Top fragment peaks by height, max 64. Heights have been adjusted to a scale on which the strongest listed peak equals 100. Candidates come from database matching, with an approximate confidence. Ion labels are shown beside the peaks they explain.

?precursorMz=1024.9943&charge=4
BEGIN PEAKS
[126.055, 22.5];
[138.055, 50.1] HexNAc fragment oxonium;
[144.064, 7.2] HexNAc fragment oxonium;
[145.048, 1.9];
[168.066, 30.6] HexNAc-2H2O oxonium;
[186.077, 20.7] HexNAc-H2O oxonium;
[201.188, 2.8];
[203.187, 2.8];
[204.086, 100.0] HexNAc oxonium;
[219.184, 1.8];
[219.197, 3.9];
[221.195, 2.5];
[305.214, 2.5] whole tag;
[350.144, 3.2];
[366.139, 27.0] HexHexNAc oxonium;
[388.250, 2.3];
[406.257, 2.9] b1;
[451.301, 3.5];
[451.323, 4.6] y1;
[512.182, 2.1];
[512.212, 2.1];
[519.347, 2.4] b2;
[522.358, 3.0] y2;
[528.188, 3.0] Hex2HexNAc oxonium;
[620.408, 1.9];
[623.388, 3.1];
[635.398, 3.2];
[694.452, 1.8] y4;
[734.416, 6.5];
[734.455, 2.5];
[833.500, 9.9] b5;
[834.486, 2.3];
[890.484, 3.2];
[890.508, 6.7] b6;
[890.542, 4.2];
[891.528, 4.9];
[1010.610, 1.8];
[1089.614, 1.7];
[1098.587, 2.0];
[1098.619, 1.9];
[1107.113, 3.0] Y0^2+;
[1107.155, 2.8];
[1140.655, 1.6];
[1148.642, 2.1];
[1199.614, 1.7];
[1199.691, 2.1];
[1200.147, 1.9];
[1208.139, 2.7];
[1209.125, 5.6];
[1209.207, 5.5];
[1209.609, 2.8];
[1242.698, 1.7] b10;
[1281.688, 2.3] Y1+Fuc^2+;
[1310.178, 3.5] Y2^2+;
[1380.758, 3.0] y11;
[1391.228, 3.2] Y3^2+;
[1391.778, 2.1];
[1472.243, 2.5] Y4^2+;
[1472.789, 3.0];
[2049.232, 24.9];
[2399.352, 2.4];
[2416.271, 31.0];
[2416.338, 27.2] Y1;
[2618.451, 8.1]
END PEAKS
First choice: (+304.21)-TLTNVGPPGTYNATAK(+304.21) with an N-glycan of about 1882 Da, composition not settled, taking the precursor as the M+2 isotope peak (90%)
Neutral mass: 4095.948 Da

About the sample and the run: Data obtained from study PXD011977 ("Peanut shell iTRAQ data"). Taxonomy: Arachis hypogaea. Sample conditions: run type: fraction series; material: shell; extract: high-pH reversed-phase peptide fraction; itraq channels: mixed treatment conditions. Proteins were cut into peptides with trypsin. The spectra were recorded on TripleTOF 5600.